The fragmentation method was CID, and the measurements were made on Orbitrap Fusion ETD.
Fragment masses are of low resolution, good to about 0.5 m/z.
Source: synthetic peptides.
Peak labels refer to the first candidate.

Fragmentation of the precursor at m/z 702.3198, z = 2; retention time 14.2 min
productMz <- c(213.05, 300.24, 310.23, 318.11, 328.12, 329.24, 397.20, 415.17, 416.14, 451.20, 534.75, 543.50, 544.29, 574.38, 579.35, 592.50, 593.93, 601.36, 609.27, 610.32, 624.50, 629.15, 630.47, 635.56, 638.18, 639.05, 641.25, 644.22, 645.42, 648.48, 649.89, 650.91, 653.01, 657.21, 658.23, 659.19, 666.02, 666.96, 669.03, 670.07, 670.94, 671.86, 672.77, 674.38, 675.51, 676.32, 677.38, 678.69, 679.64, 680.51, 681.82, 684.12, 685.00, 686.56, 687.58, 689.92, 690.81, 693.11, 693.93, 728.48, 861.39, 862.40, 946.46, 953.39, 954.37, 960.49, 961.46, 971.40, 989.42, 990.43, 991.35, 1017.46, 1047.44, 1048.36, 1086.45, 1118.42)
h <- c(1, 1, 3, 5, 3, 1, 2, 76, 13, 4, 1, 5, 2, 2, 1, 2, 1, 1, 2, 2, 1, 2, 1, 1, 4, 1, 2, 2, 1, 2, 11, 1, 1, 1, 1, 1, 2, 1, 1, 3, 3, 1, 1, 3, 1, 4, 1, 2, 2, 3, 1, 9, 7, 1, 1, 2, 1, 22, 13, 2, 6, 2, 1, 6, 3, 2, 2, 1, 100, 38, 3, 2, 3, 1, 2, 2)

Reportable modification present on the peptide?
No reportable modification.

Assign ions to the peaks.
318.11 (y3 +PDS); 415.17 (y4 +P); 953.39 (y11); 638.18 (y15 2+); 451.20 (b6); 676.32 (b9 +PGA); 861.39 (b12 +GGA); 989.42 (b13 +Q); 649.89 (b16 2+ +PPD); 693.11 (prec-H2O 2+); 416.14 (y4 13C); 677.38 (b9 13C); 862.40 (b12 13C); 954.37 (y11 13C); 990.43 (b13 13C)

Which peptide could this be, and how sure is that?
#1 GAGAGHPGAGGAQPPDS	0.99

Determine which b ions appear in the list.
b6, b9, b12, b13 and b16.

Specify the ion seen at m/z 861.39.
That's b12 at m/z 861.39, in other words the first 12 residues (GAGAGHPGAGGA), charge 1+.

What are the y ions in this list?
y3, y4, y11 and y15.